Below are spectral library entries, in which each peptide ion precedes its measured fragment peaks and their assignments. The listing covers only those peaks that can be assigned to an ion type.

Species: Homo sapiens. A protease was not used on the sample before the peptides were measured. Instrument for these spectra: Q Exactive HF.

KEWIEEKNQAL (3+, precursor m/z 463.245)
101.071 14 immonium Q
102.055 45 immonium E
132.102 100 y1
159.091 22 immonium W
203.138 10 y2
240.133 31 b2-18
241.117 8 b2-17
258.143 28 b2
427.196 13 b3-17
429.210 7 int(EWI)
444.224 26 b3
557.307 30 b4
686.346 11 b5
815.392 15 b6
943.487 11 b7
How sure: 0.99